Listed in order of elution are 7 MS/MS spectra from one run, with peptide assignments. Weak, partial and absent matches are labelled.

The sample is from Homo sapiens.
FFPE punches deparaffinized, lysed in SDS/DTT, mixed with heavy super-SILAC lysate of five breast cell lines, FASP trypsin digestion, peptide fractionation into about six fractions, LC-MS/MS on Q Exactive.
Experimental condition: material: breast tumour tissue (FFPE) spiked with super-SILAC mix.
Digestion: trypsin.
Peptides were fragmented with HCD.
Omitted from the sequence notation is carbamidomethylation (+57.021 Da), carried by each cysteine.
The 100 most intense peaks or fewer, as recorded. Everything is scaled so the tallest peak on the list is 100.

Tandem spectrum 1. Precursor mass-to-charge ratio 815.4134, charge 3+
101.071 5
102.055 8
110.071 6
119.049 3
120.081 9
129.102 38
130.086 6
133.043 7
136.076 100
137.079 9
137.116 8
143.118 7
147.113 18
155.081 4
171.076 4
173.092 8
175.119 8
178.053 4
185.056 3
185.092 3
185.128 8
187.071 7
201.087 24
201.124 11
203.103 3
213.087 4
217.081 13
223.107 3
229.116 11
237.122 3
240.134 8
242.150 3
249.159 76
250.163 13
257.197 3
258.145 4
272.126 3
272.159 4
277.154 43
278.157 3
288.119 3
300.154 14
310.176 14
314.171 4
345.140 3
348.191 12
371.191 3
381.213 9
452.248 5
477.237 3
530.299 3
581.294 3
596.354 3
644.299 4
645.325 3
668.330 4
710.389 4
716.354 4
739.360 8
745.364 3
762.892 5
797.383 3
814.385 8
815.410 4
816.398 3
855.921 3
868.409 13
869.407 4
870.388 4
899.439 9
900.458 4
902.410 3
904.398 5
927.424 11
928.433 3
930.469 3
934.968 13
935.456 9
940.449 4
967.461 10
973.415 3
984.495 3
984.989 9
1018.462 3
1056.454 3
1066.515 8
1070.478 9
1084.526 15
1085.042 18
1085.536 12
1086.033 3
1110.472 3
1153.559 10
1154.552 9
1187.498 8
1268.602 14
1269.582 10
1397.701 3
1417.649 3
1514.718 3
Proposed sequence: YLAEVASGEKKN[Deamidated]SVVEASEAAYK [0.99]
Mods: deamidation on N12
Theoretical neutral mass: 2443.2119 Da
Bonds covered: 18 of 22
Taxon: Homo sapiens
Measured neutral mass: 2443.218 Da
Fragment assignments:
  102.055 immonium E
  129.102 y(1)-H2O
  130.086 y(1)-NH3
  136.076 immonium Y
  137.079 immonium Y isotope
  147.113 y(1)
  173.092 internal AE-CO
  185.128 internal LA
  187.071 internal GE
  201.087 internal AE
  201.124 internal EV-CO
  217.081 internal SE
  229.116 internal EV
  240.134 internal EK-H2O
  249.159 a(2)
  250.163 a(2) isotope
  257.197 internal KK
  258.145 internal EK
  277.154 b(2)
  278.157 b(2) isotope
  288.119 internal EAS
  300.154 internal AEV
  310.176 y(2)
  314.171 internal LAE
  345.140 internal ASGE
  348.191 b(3)
  371.191 internal AEVA
  381.213 y(3)
  452.248 y(4)
  477.237 b(4)
  581.294 y(5)
  668.330 y(6)
  716.354 b(7)-H2O
  739.360 y(7)
  762.892 y(14)++
  815.410 precursor+++
  855.921 y(16)++
  868.409 y(8)
  869.407 y(8) isotope
  899.439 y(17)++
  902.410 b(9)-H2O
  934.968 y(18)++
  967.461 y(9)
  984.495 y(19)++
  1084.526 y(21)++
  1153.559 y(11)
  1268.602 y(12)

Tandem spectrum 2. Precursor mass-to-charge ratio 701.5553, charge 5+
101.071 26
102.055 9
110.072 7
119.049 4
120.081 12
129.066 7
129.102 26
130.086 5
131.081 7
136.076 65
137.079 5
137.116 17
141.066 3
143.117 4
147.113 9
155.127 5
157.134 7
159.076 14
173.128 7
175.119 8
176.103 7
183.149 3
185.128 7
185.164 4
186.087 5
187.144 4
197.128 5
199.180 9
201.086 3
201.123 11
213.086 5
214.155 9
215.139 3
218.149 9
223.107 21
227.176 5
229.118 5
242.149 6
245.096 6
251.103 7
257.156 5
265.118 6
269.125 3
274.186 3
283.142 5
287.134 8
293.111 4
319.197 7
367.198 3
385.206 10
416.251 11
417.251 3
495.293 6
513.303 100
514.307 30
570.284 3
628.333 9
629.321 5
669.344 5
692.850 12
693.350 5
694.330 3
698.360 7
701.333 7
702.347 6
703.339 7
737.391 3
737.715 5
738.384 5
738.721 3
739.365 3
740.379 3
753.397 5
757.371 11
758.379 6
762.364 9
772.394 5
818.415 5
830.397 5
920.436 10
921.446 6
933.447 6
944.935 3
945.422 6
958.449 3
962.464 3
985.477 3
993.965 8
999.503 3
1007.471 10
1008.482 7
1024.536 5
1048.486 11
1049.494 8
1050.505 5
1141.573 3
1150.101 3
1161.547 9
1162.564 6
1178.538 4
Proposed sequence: TGQPM[Oxidation]IHIYLDKETGKPKGDATVSYEDPPTAK [0.90]
Mods: oxidation on M5
Theoretical neutral mass: 3502.7290 Da
Bonds covered: 12 of 31
Taxon: Homo sapiens
Measured neutral mass: 3502.740 Da
Fragment assignments:
  101.071 immonium Q
  102.055 immonium E
  110.072 immonium H
  129.102 y(1)-H2O
  130.086 y(1)-NH3
  131.081 a(2)
  136.076 immonium Y
  137.079 immonium Y isotope
  141.066 b(2)-H2O
  147.113 y(1)
  159.076 b(2)
  186.087 internal GQ
  201.123 y(2)-NH3
  213.086 internal DP
  218.149 y(2)
  223.107 internal SY-CO
  229.118 internal LD
  245.096 internal PM[Oxidation]
  251.103 internal SY
  257.156 y(5)++
  265.118 internal YE-CO
  269.125 b(3)-H2O
  283.142 internal GQP
  287.134 b(3)
  293.111 internal YE
  319.197 y(3)
  367.198 internal PPTA
  416.251 y(4)
  417.251 y(4) isotope
  495.293 y(5)-H2O
  513.303 y(5)
  514.307 y(5) isotope
  570.284 internal PKGDAT
  628.333 y(6)
  698.360 b(12)-H2O++
  739.365 y(7)-H2O
  740.379 y(21)+++
  757.371 y(7)
  758.379 y(7) isotope
  920.436 y(8)
  921.446 y(8) isotope
  1007.471 y(9)
  1008.482 y(9) isotope

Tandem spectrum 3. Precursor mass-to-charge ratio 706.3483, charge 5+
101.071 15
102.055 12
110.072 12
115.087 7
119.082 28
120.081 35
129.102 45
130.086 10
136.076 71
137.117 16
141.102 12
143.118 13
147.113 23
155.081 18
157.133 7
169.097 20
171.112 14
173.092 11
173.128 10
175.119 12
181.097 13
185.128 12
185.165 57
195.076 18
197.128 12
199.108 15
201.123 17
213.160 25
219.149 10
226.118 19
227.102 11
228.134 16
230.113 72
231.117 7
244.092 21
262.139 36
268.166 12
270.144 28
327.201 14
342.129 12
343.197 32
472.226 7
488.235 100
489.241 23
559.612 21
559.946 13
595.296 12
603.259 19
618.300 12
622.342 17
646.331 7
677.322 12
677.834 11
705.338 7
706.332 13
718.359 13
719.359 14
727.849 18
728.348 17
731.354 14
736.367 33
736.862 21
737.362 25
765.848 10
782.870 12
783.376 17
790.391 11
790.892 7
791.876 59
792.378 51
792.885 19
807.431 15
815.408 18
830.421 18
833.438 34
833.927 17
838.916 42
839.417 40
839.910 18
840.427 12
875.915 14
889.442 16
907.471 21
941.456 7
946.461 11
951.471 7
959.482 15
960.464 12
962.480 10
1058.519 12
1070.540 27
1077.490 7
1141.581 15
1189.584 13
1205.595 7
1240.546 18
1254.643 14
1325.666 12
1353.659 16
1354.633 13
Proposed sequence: TQLYDKQREEYQPATPGLGM[Oxidation]FVEVKDPEDK [0.99]
Mods: oxidation on M20
Theoretical neutral mass: 3526.6926 Da
Bonds covered: 16 of 29
Taxon: Homo sapiens
Measured neutral mass: 3526.705 Da
Fragment assignments:
  101.071 immonium Q
  102.055 immonium E
  120.081 immonium F
  129.102 y(1)-H2O
  130.086 y(1)-NH3
  136.076 immonium Y
  147.113 y(1)
  228.134 internal GLG
  230.113 b(2)
  231.117 b(2) isotope
  262.139 y(2)
  268.166 internal PGL
  270.144 internal PAT
  342.129 internal DPE
  343.197 b(3)
  488.235 y(4)
  489.241 y(4) isotope
  559.612 y(15)+++
  559.946 y(15)+++ isotope
  603.259 y(5)
  727.849 b(11)++
  728.348 b(11)++ isotope
  731.354 y(6)
  782.870 b(12)-H2O++
  783.376 b(12)-NH3++
  790.391 y(14)++
  790.892 y(14)++ isotope
  791.876 b(12)++
  792.378 b(12)++ isotope
  792.885 b(12)++ 2nd isotope
  830.421 y(7)
  838.916 y(15)++
  839.417 y(15)++ isotope
  875.915 b(14)++
  889.442 y(16)++
  941.456 y(8)-H2O
  959.482 y(8)
  1058.519 y(9)
  1205.595 y(10)

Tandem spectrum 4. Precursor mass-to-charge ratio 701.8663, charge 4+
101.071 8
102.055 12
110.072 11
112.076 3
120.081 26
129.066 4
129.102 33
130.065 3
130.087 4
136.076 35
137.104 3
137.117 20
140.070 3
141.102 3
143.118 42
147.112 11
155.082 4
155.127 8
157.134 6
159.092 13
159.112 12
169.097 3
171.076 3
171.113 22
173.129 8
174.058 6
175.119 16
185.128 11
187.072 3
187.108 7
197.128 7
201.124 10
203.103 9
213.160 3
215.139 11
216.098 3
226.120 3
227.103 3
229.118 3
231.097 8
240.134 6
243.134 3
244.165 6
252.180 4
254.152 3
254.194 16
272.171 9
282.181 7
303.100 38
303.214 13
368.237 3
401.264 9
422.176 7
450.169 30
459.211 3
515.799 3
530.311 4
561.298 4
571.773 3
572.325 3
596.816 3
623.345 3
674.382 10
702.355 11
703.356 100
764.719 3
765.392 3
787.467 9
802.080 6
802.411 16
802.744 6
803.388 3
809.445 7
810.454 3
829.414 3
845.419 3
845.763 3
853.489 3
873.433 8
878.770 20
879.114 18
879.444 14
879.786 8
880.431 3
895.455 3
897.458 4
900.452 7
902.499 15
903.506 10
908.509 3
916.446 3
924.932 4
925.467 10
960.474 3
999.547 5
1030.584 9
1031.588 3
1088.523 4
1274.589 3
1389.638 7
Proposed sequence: AVTELGRPAAEYWNSQKDILEEKR at M+1 [0.75]; or AVTELGRPAAEYWN[Deamidated]SQKDILEEKR [0.15]
Either deamidation, or the instrument picked a heavier isotope.
Taxon: Homo sapiens
Measured neutral mass: 2803.436 Da (M+1 peak)
Fragment assignments for the leading candidate:
  101.071 immonium Q
  102.055 immonium E
  136.076 immonium Y
  143.118 a(2)
  159.092 immonium W
  171.113 b(2)
  175.119 y(1)
  240.134 internal PAA
  244.165 a(3)
  254.152 b(3)-H2O
  303.214 y(2)
  515.799 y(8)++
  561.298 y(4)
  623.345 y(10)++
  674.382 y(5)
  787.467 y(6)
  902.499 y(7)
  903.506 y(7) isotope
  1030.584 y(8)
  1031.588 y(8) isotope

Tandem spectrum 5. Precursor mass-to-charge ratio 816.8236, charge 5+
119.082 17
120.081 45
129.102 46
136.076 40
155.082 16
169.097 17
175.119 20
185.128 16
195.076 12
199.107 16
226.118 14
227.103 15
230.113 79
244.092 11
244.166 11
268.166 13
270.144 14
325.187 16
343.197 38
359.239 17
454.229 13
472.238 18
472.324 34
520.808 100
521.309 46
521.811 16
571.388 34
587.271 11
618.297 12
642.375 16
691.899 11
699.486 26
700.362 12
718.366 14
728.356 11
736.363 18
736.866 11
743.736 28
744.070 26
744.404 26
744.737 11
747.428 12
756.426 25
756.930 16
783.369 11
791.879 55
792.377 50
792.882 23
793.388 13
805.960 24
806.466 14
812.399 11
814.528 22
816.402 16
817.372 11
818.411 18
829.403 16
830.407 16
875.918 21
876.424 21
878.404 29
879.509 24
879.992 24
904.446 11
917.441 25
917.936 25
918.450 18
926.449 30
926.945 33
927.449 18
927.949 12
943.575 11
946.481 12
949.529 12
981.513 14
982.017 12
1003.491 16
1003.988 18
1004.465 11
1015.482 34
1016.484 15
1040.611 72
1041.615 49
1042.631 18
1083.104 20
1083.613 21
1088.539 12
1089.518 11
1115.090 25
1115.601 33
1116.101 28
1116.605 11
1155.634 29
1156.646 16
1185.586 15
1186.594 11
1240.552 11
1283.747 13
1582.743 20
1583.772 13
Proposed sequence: TQLYDKQREEYQPATPGLGM[Oxidation]FVEVKDPEDKVILAR [0.99]
Mods: oxidation on M20
Theoretical neutral mass: 4079.0674 Da
Bonds covered: 20 of 34
Taxon: Homo sapiens
Measured neutral mass: 4079.082 Da
Fragment assignments:
  120.081 immonium F
  136.076 immonium Y
  155.082 internal PG
  169.097 internal PA
  175.119 y(1)
  185.128 internal LA
  199.107 internal TP
  226.118 internal QP
  227.103 internal PE
  230.113 b(2)
  268.166 internal PGL
  270.144 internal PAT
  325.187 b(3)-H2O
  343.197 b(3)
  359.239 y(3)
  472.238 internal EVKD
  472.324 y(4)
  520.808 y(9)++
  521.309 y(9)++ isotope
  521.811 y(9)++ 2nd isotope
  571.388 y(5)
  642.375 y(11)++
  691.899 y(12)++
  699.486 y(6)
  743.736 y(20)+++
  744.070 y(20)+++ isotope
  744.404 y(20)+++ 2nd isotope
  744.737 y(20)+++ 3rd isotope
  747.428 y(13)-H2O++
  756.426 y(13)++
  756.930 y(13)++ isotope
  783.369 b(12)-NH3++
  791.879 b(12)++
  792.377 b(12)++ isotope
  792.882 b(12)++ 2nd isotope
  793.388 b(12)++ 3rd isotope
  805.960 y(14)++
  806.466 y(14)++ isotope
  875.918 b(14)++
  876.424 b(14)++ isotope
  917.441 b(15)-H2O++
  917.936 b(15)-H2O++ isotope
  926.449 b(15)++
  926.945 b(15)++ isotope
  927.449 b(15)++ 2nd isotope
  927.949 b(15)++ 3rd isotope
  981.513 y(17)++
  982.017 y(17)++ isotope
  1003.491 b(17)++
  1003.988 b(17)++ isotope
  1040.611 y(9)
  1041.615 y(9) isotope
  1083.104 y(20)-CH4SO++
  1083.613 y(20)-CH4SO++ isotope
  1088.539 b(19)++
  1089.518 b(28)+++
  1115.090 y(20)++
  1155.634 y(10)
  1156.646 y(10) isotope
  1283.747 y(11)
  1582.743 b(12)

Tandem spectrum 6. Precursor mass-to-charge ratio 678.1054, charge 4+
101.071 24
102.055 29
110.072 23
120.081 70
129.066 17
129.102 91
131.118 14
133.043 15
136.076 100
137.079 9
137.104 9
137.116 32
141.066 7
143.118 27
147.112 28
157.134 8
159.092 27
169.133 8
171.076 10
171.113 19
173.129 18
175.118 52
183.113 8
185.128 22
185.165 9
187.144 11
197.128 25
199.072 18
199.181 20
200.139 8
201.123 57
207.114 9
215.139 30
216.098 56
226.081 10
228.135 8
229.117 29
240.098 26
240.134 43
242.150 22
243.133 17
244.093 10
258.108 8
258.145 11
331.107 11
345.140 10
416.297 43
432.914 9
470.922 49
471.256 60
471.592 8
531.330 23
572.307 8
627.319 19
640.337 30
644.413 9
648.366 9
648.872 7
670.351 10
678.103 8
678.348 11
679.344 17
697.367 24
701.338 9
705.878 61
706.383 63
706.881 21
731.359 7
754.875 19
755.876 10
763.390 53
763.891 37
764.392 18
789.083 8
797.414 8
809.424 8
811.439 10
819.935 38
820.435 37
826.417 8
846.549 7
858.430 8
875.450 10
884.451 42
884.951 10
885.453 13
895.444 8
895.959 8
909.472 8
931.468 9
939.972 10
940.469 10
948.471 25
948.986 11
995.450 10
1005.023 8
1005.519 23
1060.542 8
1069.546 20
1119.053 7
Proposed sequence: TNEKVELQELN[Deamidated]DRFANYIEKVR [0.99]
Mods: deamidation on N11
Theoretical neutral mass: 2708.3770 Da
Bonds covered: 13 of 21
Taxon: Homo sapiens
Measured neutral mass: 2708.392 Da
Fragment assignments:
  101.071 immonium Q
  102.055 immonium E
  120.081 immonium F
  136.076 immonium Y
  137.079 immonium Y isotope
  175.118 y(1)
  199.072 b(2)-NH3
  216.098 b(2)
  345.140 b(3)
  470.922 y(11)+++
  471.256 internal NEKV
  531.330 y(4)
  572.307 b(5)
  644.413 y(5)
  648.366 y(10)++
  648.872 y(10)++ isotope
  670.351 y(16)+++
  678.103 precursor++++
  678.348 precursor++++ isotope
  697.367 y(11)-NH3++
  701.338 b(6)
  705.878 y(11)++
  706.383 y(11)++ isotope
  706.881 y(11)++ 2nd isotope
  754.875 y(12)-NH3++
  763.390 y(12)++
  763.891 y(12)++ isotope
  764.392 y(12)++ 2nd isotope
  789.083 y(19)+++
  797.414 b(7)-NH3
  819.935 y(13)++
  820.435 y(13)++ isotope
  875.450 y(14)-H2O++
  884.451 y(14)++
  884.951 y(14)++ isotope
  885.453 y(14)++ 2nd isotope
  939.972 y(15)-NH3++
  940.469 y(15)-NH3++ isotope
  948.471 y(15)++
  1005.023 y(16)++
  1060.542 y(17)-H2O++
  1069.546 y(17)++

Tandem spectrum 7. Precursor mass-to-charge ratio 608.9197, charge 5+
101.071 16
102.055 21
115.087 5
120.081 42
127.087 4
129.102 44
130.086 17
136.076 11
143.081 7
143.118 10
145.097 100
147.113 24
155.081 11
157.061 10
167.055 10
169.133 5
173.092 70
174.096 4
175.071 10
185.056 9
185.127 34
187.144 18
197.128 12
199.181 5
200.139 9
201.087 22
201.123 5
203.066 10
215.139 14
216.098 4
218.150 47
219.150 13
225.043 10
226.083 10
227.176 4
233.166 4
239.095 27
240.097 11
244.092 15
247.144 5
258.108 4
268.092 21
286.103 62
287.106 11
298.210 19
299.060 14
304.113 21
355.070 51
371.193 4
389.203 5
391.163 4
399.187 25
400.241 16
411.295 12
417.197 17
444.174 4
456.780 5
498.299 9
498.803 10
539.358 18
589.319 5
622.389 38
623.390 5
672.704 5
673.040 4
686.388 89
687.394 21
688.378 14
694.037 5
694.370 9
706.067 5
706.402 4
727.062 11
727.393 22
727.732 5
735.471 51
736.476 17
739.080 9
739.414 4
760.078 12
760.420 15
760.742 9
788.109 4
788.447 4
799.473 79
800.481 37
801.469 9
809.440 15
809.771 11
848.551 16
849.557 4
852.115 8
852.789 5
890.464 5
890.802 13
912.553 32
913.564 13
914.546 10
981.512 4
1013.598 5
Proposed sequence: TAAENEFVVLKKDVDAAYM[Oxidation]NKVELQAK [0.60]; or other [0.40]
Measured neutral mass: 3039.562 Da
Fragment assignments:
  101.071 immonium Q
  102.055 immonium E
  120.081 immonium F
  129.102 y(1)-H2O
  130.086 y(1)-NH3
  136.076 immonium Y
  145.097 a(2)
  147.113 y(1)
  155.081 b(2)-H2O
  173.092 b(2)
  174.096 b(2) isotope
  200.139 y(2)-H2O
  201.123 y(2)-NH3
  218.150 y(2)
  219.150 y(2) isotope
  258.108 internal DAA
  371.193 internal ELQ
  694.037 y(18)+++
  694.370 y(18)+++ isotope
  727.062 y(19)+++
  727.393 y(19)+++ isotope
  727.732 y(19)+++ 2nd isotope
  760.078 y(20)+++
  852.115 y(22)+++